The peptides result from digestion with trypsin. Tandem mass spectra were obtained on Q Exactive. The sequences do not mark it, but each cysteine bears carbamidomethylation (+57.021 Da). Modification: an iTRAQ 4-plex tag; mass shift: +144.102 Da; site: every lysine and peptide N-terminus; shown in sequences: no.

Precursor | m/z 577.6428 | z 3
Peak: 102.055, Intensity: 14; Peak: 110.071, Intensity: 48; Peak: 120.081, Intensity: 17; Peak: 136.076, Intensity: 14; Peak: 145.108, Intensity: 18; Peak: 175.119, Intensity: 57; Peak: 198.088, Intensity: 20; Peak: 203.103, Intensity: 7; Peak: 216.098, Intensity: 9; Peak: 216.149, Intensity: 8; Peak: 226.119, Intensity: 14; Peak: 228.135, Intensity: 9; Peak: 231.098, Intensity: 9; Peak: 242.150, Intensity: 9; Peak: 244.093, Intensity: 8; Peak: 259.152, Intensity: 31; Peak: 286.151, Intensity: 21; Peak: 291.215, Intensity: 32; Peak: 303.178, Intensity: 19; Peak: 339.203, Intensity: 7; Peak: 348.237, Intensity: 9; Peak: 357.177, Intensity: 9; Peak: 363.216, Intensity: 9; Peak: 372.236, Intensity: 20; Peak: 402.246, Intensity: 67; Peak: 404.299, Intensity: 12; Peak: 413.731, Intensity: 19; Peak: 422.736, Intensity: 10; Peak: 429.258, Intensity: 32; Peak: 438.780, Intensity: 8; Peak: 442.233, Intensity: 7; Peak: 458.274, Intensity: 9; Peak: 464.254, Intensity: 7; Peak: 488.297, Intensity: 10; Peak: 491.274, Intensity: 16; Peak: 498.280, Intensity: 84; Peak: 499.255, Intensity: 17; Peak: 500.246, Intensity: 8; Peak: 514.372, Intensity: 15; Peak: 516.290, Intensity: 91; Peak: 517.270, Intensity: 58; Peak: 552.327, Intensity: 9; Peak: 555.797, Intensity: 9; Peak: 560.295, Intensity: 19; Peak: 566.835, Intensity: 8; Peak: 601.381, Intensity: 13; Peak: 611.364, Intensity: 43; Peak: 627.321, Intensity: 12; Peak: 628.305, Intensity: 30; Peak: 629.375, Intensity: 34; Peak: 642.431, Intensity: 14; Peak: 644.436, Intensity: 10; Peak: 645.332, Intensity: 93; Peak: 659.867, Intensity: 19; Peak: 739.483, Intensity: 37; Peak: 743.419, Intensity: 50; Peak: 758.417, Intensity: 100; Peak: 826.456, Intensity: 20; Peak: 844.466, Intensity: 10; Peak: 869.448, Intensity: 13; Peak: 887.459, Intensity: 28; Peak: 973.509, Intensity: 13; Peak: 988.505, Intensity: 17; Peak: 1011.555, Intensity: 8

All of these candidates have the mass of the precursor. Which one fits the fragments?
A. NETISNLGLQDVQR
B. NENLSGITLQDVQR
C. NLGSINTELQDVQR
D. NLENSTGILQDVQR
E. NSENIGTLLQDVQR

Option: C; peptide: NLGSINTELQDVQR.

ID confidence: 0.99
Ions assigned:
y1 175.12
y2 303.18
y3 402.25
y4 517.27
y5 645.33
y6 758.42
y7 887.46
y8 988.51
b1 259.15
b2 372.24
b3 429.26
b4 516.29
b5 629.38
b6 743.42
b7 844.47
b8 973.51
y2-17 286.15
y4-17 500.25
y5-18 627.32
y5-17 628.31
y7-18 869.45
b4-18 498.28
b5-18 611.36
b7-18 826.46
a4 488.30
a5 601.38
int NT-18 198.09
int TE-28 203.10
int NT 216.10
int IN 228.14
int TE 231.10
int LQ 242.15
int QD 244.09
int LQD 357.18
immonium E 102.06
cleaved tag 145.11